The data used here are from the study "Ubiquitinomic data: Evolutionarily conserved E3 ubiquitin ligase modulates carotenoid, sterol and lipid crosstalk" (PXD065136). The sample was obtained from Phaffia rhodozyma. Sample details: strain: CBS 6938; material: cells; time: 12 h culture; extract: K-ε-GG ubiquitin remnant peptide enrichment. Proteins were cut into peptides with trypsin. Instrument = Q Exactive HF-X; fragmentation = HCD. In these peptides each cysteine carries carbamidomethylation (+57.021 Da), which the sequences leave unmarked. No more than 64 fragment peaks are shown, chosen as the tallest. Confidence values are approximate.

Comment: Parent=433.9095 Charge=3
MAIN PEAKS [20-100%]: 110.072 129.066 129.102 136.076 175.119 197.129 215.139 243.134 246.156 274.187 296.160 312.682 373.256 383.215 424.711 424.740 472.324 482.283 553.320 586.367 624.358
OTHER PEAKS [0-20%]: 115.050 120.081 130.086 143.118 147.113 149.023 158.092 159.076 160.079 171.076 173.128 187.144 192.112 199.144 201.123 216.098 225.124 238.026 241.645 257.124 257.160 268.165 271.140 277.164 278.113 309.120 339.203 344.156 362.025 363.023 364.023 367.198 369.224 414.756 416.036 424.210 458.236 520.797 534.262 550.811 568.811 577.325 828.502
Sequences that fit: {"GAQSQK[GG]NVVVR": 0.99}
Modified residues: a diglycine remnant of ubiquitin on K6 | Chemical formula: C53H94N20O18 | Monoisotopic mass: 1298.7055 Da | Mass error: +0.9 ppm | Share of listed intensity explained: 31% | Cleavages seen: 9 of 10 | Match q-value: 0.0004
Peak labels: {"129.066": "b2", "158.092": "y1-NH3", "175.119": "y1", "257.124": "b3", "257.160": "y2-NH3", "274.187": "y2", "344.156": "b4", "373.256": "y3", "414.756": "y6²⁺", "458.236": "internal SQK[GG]", "472.324": "y4", "577.325": "y9-H2O²⁺", "586.367": "y5", "828.502": "y6"}
Further peaks fit a co-eluting peptide: ELAAVHAR, charge 2, m/z 433.75; its peaks: b2 243.134, y2 246.156, y3 383.215, y4 482.283, y5 553.320, y6 624.358